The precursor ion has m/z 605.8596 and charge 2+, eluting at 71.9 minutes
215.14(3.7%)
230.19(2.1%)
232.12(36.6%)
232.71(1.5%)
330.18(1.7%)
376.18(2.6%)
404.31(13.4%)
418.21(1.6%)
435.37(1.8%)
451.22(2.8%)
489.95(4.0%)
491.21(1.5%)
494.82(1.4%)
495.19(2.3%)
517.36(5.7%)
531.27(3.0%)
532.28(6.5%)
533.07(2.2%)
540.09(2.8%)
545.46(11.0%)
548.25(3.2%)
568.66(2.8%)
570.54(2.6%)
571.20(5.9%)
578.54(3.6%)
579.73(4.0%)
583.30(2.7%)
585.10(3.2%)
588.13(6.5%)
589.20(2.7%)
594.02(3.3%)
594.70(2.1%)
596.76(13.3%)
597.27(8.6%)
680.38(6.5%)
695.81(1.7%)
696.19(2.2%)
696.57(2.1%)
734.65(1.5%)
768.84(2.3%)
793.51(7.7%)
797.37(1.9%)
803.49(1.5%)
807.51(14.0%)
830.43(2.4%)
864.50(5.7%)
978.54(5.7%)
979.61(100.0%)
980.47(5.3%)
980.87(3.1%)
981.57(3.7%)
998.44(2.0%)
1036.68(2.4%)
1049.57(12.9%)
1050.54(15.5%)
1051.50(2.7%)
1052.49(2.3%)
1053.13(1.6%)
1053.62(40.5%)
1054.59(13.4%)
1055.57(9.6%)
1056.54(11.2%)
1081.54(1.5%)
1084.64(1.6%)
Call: (+304.21)-VLYLADGR - 99%
Modifications: a TMTpro tag on the N-terminus
Monoisotopic mass: 1209.7042 Da
Explained intensity: 48%
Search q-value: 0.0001
Ions assigned:
b6: 979.61
y2: 232.12
y7: 807.51
b1: 404.31
precursor-H2O++: 596.76
b4: 793.51
b3: 680.38
b2: 517.36
b5: 864.50
b6 iso1: 980.47
y2-NH3: 215.14
y5: 531.27
a1: 376.18
b7: 1036.68

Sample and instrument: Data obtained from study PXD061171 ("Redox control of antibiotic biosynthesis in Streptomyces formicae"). The material is from Streptomyces formicae. Experimental condition: material: whole-cell biomass; medium: SFM agar; time: 5 days growth. Proteins were cut into peptides with trypsin. The mass spectrometer used was Orbitrap Eclipse, with CID as the fragmentation method. MS2 resolution: low (0.5 m/z tolerance).